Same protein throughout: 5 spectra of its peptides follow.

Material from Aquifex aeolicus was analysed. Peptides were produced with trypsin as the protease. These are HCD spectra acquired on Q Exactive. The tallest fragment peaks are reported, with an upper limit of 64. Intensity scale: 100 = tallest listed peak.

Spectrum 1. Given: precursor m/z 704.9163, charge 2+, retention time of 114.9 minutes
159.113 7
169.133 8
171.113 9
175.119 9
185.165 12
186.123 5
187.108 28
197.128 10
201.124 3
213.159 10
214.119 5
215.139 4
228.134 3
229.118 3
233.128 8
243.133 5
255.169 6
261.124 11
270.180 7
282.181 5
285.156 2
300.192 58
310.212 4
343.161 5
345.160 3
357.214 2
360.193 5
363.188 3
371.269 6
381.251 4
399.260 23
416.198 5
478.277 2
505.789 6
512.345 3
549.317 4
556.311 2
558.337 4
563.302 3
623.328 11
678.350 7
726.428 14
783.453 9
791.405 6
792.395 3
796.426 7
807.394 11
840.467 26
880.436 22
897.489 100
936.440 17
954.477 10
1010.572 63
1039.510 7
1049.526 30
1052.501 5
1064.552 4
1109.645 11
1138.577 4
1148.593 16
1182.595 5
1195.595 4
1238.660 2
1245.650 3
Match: SVLVIGGGPAGLAAAR
Match probability: 99%
Alternatives: none close
Peak labels:
159.113 7 a2
169.133 8 unknown
171.113 9 int IG
175.119 9 y1
185.165 12 int VL-CO
186.123 5 unknown
187.108 28 b2
197.128 10 unknown
201.124 3 unknown
213.159 10 int VL
214.119 5 int AAA
215.139 4 unknown
228.134 3 int IGG
229.118 3 unknown
233.128 8 unknown
243.133 5 unknown
255.169 6 unknown
261.124 11 unknown
270.180 7 int VIG
282.181 5 b3-H2O
285.156 2 int IGGG
300.192 58 b3
310.212 4 unknown
343.161 5 unknown
345.160 3 unknown
357.214 2 unknown
360.193 5 unknown
363.188 3 unknown
371.269 6 unknown
381.251 4 b4-H2O
399.260 23 b4
416.198 5 unknown
478.277 2 unknown
505.789 6 y12++
512.345 3 b5
549.317 4 unknown
556.311 2 unknown
558.337 4 y6
563.302 3 unknown
623.328 11 unknown
678.350 7 unknown
726.428 14 y8
783.453 9 y9
791.405 6 unknown
792.395 3 unknown
796.426 7 unknown
807.394 11 unknown
840.467 26 y10
880.436 22 unknown
897.489 100 y11
936.440 17 unknown
954.477 10 unknown
1010.572 63 y12
1039.510 7 unknown
1049.526 30 unknown
1052.501 5 unknown
1064.552 4 unknown
1109.645 11 y13
1138.577 4 unknown
1148.593 16 unknown
1182.595 5 unknown
1195.595 4 unknown
1238.660 2 unknown
1245.650 3 unknown
Looks chimeric with: YPVLEEEAGFVR (2+), giving 261.12 = b2, 360.19 = b3, 478.28 = y4, 549.32 = y5, 807.39 = y7, 936.44 = y8, 1049.53 = y9, 1148.59 = y10, 1245.65 = y11

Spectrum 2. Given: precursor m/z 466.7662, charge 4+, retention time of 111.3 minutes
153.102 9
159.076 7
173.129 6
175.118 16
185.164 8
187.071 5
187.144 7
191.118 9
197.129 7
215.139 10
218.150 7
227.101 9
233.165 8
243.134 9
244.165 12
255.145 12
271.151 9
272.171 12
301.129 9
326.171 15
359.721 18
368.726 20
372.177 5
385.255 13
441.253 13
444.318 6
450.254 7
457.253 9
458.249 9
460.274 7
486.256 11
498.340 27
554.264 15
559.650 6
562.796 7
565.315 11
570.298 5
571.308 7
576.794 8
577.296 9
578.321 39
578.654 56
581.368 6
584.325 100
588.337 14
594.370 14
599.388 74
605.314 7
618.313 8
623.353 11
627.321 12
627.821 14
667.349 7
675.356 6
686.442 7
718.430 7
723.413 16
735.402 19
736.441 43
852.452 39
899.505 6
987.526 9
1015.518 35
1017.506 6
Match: LGGRPILEEYHTLIPR
Match probability: 98%
Alternatives: none close
Peak labels:
153.102 9 b2-H2O
159.076 7 unknown
173.129 6 unknown
175.118 16 y1
185.164 8 unknown
187.071 5 unknown
187.144 7 int TL-CO
191.118 9 unknown
197.129 7 int TL-H2O
215.139 10 int TL
218.150 7 unknown
227.101 9 unknown
233.165 8 unknown
243.134 9 int LE
244.165 12 unknown
255.145 12 y2-NH3
271.151 9 int GGR
272.171 12 y2
301.129 9 int YH
326.171 15 unknown
359.721 18 y6-H2O++
368.726 20 y6++
372.177 5 int LEE
385.255 13 y3
441.253 13 y7-H2O++
444.318 6 unknown
450.254 7 y7++
457.253 9 unknown
458.249 9 unknown
460.274 7 unknown
486.256 11 unknown
498.340 27 y4
554.264 15 unknown
559.650 6 unknown
562.796 7 unknown
565.315 11 y14+++
570.298 5 y9-H2O++
571.308 7 unknown
576.794 8 unknown
577.296 9 unknown
578.321 39 unknown
578.654 56 unknown
581.368 6 y5-H2O
584.325 100 y15+++
588.337 14 unknown
594.370 14 b6
599.388 74 y5
605.314 7 unknown
618.313 8 unknown
623.353 11 unknown
627.321 12 y10-NH3++
627.821 14 y10-NH3++ 13C
667.349 7 unknown
675.356 6 unknown
686.442 7 unknown
718.430 7 y6-H2O
723.413 16 unknown
735.402 19 unknown
736.441 43 y6
852.452 39 unknown
899.505 6 y7
987.526 9 unknown
1015.518 35 unknown
1017.506 6 unknown

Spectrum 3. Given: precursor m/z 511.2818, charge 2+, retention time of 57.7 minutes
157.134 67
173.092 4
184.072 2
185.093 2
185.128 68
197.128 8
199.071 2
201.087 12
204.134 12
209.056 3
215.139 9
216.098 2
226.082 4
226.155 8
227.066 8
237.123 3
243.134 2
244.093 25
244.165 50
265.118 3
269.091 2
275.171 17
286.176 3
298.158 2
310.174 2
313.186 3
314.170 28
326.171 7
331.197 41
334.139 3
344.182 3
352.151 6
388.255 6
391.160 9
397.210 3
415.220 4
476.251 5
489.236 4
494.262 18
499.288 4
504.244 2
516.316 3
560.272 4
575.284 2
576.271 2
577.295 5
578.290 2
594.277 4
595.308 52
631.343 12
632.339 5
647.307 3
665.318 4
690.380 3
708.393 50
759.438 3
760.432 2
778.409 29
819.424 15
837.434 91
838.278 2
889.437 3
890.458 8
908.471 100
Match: IAEITYSPK
Match probability: 99%
Alternatives: none close
Peak labels:
157.134 67 a2
173.092 4 int AE-CO
184.072 2 unknown
185.093 2 int SP
185.128 68 b2
197.128 8 int IT-H2O
199.071 2 unknown
201.087 12 int AE
204.134 12 unknown
209.056 3 unknown
215.139 9 int IT
216.098 2 unknown
226.082 4 unknown
226.155 8 y2-H2O
227.066 8 unknown
237.123 3 int TY-CO
243.134 2 int EI
244.093 25 unknown
244.165 50 y2
265.118 3 int TY
269.091 2 unknown
275.171 17 unknown
286.176 3 a3
298.158 2 y5++
310.174 2 unknown
313.186 3 y3-H2O
314.170 28 b3
326.171 7 int EIT-H2O
331.197 41 y3
334.139 3 int TYS-H2O
344.182 3 int EIT
352.151 6 int TYS
388.255 6 unknown
391.160 9 unknown
397.210 3 unknown
415.220 4 int AEIT
476.251 5 y4-H2O
489.236 4 unknown
494.262 18 y4
499.288 4 unknown
504.244 2 unknown
516.316 3 unknown
560.272 4 unknown
575.284 2 unknown
576.271 2 unknown
577.295 5 y5-H2O
578.290 2 unknown
594.277 4 unknown
595.308 52 y5
631.343 12 unknown
632.339 5 unknown
647.307 3 unknown
665.318 4 unknown
690.380 3 y6-H2O
708.393 50 y6
759.438 3 unknown
760.432 2 unknown
778.409 29 unknown
819.424 15 y7-H2O
837.434 91 y7
838.278 2 unknown
889.437 3 unknown
890.458 8 y8-H2O
908.471 100 y8

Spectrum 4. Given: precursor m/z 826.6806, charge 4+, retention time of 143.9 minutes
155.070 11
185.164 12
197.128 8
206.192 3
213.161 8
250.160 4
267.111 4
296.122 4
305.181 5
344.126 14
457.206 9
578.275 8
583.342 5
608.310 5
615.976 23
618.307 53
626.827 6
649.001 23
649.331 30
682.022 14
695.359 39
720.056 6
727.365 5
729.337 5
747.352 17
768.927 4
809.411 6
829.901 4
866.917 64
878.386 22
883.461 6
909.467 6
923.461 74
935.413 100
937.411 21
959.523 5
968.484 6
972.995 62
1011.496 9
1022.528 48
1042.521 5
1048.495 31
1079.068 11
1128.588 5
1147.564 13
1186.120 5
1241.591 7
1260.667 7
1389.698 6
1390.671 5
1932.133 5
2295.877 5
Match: HEDTIVQRPAEIPMDLVVLVLGMEPSEGTK
Match probability: 99%
Alternatives: none close
Peak labels:
155.070 11 unknown
185.164 12 int IV-CO
197.128 8 unknown
206.192 3 unknown
213.161 8 int IV
250.160 4 unknown
267.111 4 b2
296.122 4 unknown
305.181 5 y3
344.126 14 int PMD
457.206 9 unknown
578.275 8 b15+++
583.342 5 unknown
608.310 5 unknown
615.976 23 b16+++
618.307 53 y6
626.827 6 unknown
649.001 23 b17+++
649.331 30 b17+++ 13C
682.022 14 b18+++
695.359 39 b12++
720.056 6 unknown
727.365 5 unknown
729.337 5 y7-H2O
747.352 17 y7
768.927 4 unknown
809.411 6 b14++
829.901 4 unknown
866.917 64 b15++
878.386 22 y8
883.461 6 unknown
909.467 6 y17++
923.461 74 b16++
935.413 100 y9
937.411 21 unknown
959.523 5 unknown
968.484 6 unknown
972.995 62 b17++
1011.496 9 unknown
1022.528 48 b18++
1042.521 5 unknown
1048.495 31 y10
1079.068 11 b19++
1128.588 5 unknown
1147.564 13 unknown
1186.120 5 unknown
1241.591 7 unknown
1260.667 7 unknown
1389.698 6 b12
1390.671 5 unknown
1932.133 5 unknown
2295.877 5 unknown

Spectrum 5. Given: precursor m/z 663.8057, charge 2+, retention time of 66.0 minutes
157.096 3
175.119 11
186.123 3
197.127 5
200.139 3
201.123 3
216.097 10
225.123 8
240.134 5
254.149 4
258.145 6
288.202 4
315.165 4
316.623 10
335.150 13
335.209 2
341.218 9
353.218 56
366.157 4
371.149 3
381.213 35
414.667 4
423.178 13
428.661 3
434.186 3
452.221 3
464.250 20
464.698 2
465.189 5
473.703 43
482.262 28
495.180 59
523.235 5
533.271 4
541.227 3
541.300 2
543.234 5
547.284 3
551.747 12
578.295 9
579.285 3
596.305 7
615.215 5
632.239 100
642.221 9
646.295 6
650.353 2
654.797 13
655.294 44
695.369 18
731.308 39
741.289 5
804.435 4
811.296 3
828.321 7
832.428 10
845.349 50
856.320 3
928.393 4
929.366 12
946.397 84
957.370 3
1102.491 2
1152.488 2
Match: (-17.03)-QLGVTNVHC(+57.02)C(+57.02)R
Match probability: 99%
Alternatives: none close
Peak labels:
157.096 3 int GV
175.119 11 y1
186.123 3 unknown
197.127 5 a2
200.139 3 unknown
201.123 3 int VT
216.097 10 int TN
225.123 8 b2
240.134 5 int GVT-H2O
254.149 4 a3
258.145 6 int GVT
288.202 4 unknown
315.165 4 int VTN
316.623 10 unknown
335.150 13 y2
335.209 2 unknown
341.218 9 unknown
353.218 56 a4
366.157 4 y5++
371.149 3 unknown
381.213 35 b4
414.667 4 y6-NH3++
423.178 13 y6++
428.661 3 unknown
434.186 3 unknown
452.221 3 unknown
464.250 20 b5-H2O
464.698 2 y7-H2O++
465.189 5 y7-NH3++
473.703 43 y7++
482.262 28 b5
495.180 59 y3
523.235 5 y8++
533.271 4 unknown
541.227 3 unknown
541.300 2 unknown
543.234 5 y9-NH3++
547.284 3 unknown
551.747 12 y9++
578.295 9 b6-H2O
579.285 3 unknown
596.305 7 b6
615.215 5 y4-NH3
632.239 100 y4
642.221 9 unknown
646.295 6 unknown
650.353 2 unknown
654.797 13 prec-H2O++
655.294 44 prec-NH3++
695.369 18 b7
731.308 39 y5
741.289 5 unknown
804.435 4 a8
811.296 3 unknown
828.321 7 y6-NH3
832.428 10 b8
845.349 50 y6
856.320 3 unknown
928.393 4 y7-H2O
929.366 12 y7-NH3
946.397 84 y7
957.370 3 unknown
1102.491 2 y9
1152.488 2 b10

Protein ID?
Heterodisulfide reductase subunit A (hdrA, O66715).

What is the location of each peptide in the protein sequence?
SVLVIGGGPAGLAAAR (4-19), LGGRPILEEYHTLIPR (37-52), QLGVTNVHCCR (171-181), IAEITYSPK (237-245), HEDTIVQRPAEIPMDLVVLVLGMEPSEGTK (253-282).

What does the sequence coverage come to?
The peptides include 82 of the 352 residues of the protein (23%).